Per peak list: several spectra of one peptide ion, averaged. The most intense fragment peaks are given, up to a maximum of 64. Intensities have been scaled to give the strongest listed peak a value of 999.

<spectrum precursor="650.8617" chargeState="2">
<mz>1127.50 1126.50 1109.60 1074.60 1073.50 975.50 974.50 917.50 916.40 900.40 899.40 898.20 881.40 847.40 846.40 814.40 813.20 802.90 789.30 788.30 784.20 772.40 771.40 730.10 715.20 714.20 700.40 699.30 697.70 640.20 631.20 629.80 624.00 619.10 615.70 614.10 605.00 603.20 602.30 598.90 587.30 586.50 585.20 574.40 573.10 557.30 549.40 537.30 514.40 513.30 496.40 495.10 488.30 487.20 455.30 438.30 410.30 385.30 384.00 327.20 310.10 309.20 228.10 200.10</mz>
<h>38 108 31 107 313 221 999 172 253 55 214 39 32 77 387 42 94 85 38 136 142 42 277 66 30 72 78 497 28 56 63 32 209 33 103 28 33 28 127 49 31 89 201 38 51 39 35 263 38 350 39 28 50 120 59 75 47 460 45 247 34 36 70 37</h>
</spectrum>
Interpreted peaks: y3+ at 385.30, y4+ at 513.30, y5+ at 699.30, y6+ at 846.40, y7+ at 917.50, y8+ at 974.50, y9+ at 1073.50, y9++ at 537.30, b2+ at 228.10, b3+ at 327.20, b5+ at 455.30, b6+ at 602.30, b7+ at 788.30, b8+ at 916.40, b10+ at 1126.50, b3-H2O+ at 309.20, b6-NH3+ at 585.20, b7-NH3+ at 771.40, b8-NH3+ at 899.40, b10-NH3+ at 1109.60, a2+ at 200.10, y4+ M+1 at 514.40, b6+ M+1 at 603.20, y5+ M+1 at 700.40, b7-NH3+ M+1 at 772.40, b7+ M+1 at 789.30, y6+ M+1 at 847.40, y8+ M+1 at 975.50, y9+ M+1 at 1074.60, b10+ M+1 at 1127.50
What it could be: {"NLVGAFWQPLR": "99%"}
Source protein: Pentafunctional AROM polypeptide (aro1, Q9P7R0) | Protein positions: 162-172

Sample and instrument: Source species: Schizosaccharomyces pombe. The spectra were recorded with CID fragmentation. MS2 resolution: low (0.5 m/z tolerance).